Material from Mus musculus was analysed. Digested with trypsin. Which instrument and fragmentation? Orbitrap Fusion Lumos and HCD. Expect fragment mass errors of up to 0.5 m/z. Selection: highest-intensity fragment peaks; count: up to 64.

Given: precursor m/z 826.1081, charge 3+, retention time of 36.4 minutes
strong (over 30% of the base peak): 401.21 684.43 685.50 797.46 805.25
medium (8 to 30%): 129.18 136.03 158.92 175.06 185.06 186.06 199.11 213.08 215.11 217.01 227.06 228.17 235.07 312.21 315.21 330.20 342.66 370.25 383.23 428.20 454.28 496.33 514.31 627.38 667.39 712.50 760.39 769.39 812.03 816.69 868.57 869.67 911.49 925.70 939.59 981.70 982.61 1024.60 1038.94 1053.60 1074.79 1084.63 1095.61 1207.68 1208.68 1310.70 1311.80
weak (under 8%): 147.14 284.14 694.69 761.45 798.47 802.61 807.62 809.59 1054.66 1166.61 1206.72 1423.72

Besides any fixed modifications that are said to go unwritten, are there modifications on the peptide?
None to report.

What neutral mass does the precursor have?
It comes to 2475.302 Da, via (m/z − 1.00728) × 3.

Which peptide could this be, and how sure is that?
DTIALLCKPEPELNAAIPSANPAK
Posterior probability: 99%

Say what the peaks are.
129.18 = y1-H2O, 147.14 = y1, 199.11 = b2-H2O, 215.11 = y4²⁺, 217.01 = b2, 312.21 = b3-H2O, 315.21 = y3, 330.20 = b3, 342.66 = y7²⁺, 383.23 = b4-H2O, 401.21 = b4, 496.33 = b5-H2O, 514.31 = b5, 627.38 = b6, 667.39 = y7-NH3, 684.43 = y7, 685.50 = y7+i, 712.50 = b13²⁺ or b7-H2O, 760.39 = b14-H2O²⁺, 769.39 = b14²⁺, 797.46 = y8, 798.47 = y8+i, 805.25 = b15²⁺, 868.57 = y9, 869.67 = y9+i, 925.70 = y18²⁺, 939.59 = y10, 1024.60 = b20²⁺, 1038.94 = y20²⁺, 1053.60 = y11, 1054.66 = y11+i, 1084.63 = b10, 1166.61 = y12, 1310.70 = b12, 1311.80 = b12+i, 1423.72 = b13

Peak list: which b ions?
b2, b3, b4, b5, b6, b10, b12, b13, b14, b15 and b20.

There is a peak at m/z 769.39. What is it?
m/z: 769.39 | Ion: b14²⁺ | Description: the first 14 residues (DTIALLCKPEPELN), charge 2+

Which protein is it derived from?
Programmed cell death 6-interacting protein (Pdcd6ip, Q9WU78), residues 518 to 541.

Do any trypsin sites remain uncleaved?
Count: 0.